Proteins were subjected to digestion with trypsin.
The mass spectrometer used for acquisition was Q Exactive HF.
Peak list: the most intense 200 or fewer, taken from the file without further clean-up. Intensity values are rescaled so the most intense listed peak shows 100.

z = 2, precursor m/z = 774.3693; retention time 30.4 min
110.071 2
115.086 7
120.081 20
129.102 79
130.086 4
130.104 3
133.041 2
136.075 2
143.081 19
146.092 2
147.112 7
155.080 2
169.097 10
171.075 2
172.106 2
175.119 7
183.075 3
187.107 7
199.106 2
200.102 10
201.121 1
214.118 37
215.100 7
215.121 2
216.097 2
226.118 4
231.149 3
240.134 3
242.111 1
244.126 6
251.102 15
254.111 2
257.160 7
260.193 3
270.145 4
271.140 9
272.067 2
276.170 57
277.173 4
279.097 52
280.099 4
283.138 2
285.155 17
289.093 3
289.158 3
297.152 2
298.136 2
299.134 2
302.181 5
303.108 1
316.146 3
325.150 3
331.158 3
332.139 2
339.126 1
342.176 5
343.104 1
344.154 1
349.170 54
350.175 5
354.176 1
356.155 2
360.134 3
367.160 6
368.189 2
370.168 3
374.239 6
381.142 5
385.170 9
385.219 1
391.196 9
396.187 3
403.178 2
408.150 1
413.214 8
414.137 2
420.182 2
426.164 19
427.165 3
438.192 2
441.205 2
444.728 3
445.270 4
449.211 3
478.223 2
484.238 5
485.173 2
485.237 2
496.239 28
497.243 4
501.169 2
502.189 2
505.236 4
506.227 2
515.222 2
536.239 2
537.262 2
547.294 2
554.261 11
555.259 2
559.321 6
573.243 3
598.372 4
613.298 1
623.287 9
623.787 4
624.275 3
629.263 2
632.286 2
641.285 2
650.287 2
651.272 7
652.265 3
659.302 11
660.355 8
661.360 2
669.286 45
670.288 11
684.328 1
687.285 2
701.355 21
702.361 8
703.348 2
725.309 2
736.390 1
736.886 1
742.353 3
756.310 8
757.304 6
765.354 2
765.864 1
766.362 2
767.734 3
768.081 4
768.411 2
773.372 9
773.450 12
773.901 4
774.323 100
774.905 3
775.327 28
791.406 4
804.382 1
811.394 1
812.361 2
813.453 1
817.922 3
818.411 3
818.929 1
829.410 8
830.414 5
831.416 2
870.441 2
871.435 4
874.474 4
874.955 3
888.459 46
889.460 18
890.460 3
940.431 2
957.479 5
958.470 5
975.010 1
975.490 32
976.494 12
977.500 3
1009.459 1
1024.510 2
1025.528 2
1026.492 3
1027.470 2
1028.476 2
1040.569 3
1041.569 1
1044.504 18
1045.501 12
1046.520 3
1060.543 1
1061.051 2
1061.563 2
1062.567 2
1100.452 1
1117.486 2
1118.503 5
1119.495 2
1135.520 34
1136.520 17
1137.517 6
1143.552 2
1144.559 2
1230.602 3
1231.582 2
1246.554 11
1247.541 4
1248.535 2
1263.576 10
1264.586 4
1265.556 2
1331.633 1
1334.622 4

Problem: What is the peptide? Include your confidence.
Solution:
1. AAAAQC[Carbamidomethyl]SPMTNANIK (confidence 0.99)

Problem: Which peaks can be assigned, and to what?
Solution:
mz,ion
115.086,a2
129.102,y1-H2O
130.086,y1-NH3
130.104,y1-H2O 13C
133.041,imm. C(cam)
143.081,b2
147.112,y1
214.118,b3
215.121,b3 13C
257.160,a4
260.193,y2
271.140,internal-AAQ
285.155,b4
342.176,internal-AAAQ
360.134,internal-AQC[Carbamidomethyl]
374.239,y3
385.219,a5
396.187,b5-NH3
413.214,b5
444.728,y8++
445.270,y4
559.321,y5
573.243,b6
623.287,y11-H2O++
623.787,y11-H2O++ 13C
632.286,y11++
659.302,y12-NH3++
765.354,precursor-H2O++
791.406,y7
870.441,y8-H2O
871.435,y8-NH3
888.459,y8
889.460,y8 13C
890.460,y8 13C2
957.479,y9-H2O
958.470,y9-NH3
975.490,y9
976.494,y9 13C
977.500,y9 13C2
1118.503,y10-NH3
1135.520,y10
1136.520,y10 13C
1137.517,y10 13C2
1246.554,y11-NH3
1263.576,y11
1264.586,y11 13C
1334.622,y12